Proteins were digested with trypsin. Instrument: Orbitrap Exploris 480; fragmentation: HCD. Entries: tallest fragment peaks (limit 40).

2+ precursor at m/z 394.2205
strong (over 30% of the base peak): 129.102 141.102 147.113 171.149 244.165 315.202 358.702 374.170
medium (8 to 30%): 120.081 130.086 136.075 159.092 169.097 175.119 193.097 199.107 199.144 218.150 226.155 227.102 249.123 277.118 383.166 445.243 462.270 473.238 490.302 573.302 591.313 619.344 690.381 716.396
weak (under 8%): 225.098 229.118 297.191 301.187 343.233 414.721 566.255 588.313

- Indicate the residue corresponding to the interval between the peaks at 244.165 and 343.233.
  Taking the difference yields 99.068, in agreement with valine (V), residue mass 99.068.

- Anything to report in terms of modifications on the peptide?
  No reportable modification.

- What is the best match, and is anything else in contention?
  APEFVPK, 99%

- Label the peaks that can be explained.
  [(147.11, "y1"), (244.17, "y2"), (343.23, "y3"), (490.30, "y4"), (619.34, "y5"), (716.40, "y6"), (358.70, "y6^2+"), (169.10, "b2"), (129.10, "y1-H2O"), (130.09, "y1-NH3"), (226.16, "y2-H2O"), (141.10, "a2"), (374.17, "int PEF"), (473.24, "int PEFV"), (120.08, "F immonium")]

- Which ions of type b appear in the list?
  b2.

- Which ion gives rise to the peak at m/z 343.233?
  At m/z 343.233 the ion is y3, which denotes the last 3 residues (VPK), charge 1+.

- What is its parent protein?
  HTH La-type RNA-binding domain-containing protein (Mp_4g22960, A0AAF6BCT5), residues 92 to 98; number of other genes with the same peptide: 1.